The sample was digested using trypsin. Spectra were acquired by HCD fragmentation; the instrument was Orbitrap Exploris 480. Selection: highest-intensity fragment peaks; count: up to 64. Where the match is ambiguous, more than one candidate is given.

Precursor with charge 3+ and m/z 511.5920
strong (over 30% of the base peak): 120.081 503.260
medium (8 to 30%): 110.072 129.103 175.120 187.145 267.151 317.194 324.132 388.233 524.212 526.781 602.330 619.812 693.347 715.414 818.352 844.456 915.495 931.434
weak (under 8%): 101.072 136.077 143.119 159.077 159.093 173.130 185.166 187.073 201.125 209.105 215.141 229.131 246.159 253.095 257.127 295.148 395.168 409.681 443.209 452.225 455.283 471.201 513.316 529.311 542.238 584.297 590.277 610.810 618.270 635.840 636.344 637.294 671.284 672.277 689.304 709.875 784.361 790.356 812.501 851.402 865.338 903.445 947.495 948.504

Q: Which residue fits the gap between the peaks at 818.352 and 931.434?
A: A residue mass of 113.084, that of leucine or isoleucine (L/I), matches the observed gap of 113.082.

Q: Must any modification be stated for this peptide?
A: None.

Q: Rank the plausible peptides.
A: FFADHAELVDAAAR (secure)

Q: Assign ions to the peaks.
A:
| m/z | ion |
|---|---|
| 175.120 | y1 |
| 246.159 | y2 |
| 317.194 | y3 |
| 388.233 | y4 |
| 503.260 | y5 |
| 602.330 | y6 |
| 715.414 | y7 |
| 844.456 | y8 |
| 915.495 | y9 |
| 526.781 | y10 2+ |
| 584.297 | y11 2+ |
| 619.812 | y12 2+ |
| 693.347 | y13 2+ |
| 295.148 | b2 |
| 618.270 | b5 |
| 689.304 | b6 |
| 818.352 | b7 |
| 409.681 | b7 2+ |
| 931.434 | b8 |
| 229.131 | y2-NH3 |
| 610.810 | y12-H2O 2+ |
| 267.151 | a2 |
| 590.277 | a5 |
| 790.356 | a7 |
| 903.445 | a8 |
| 159.077 | internal AD-CO |
| 187.073 | internal AD |
| 209.105 | internal HA |
| 253.095 | internal DH |
| 324.132 | internal ADH |
| 395.168 | internal ADHA |
| 471.201 | internal FADH |
| 110.072 | imm H |
| 120.081 | imm F |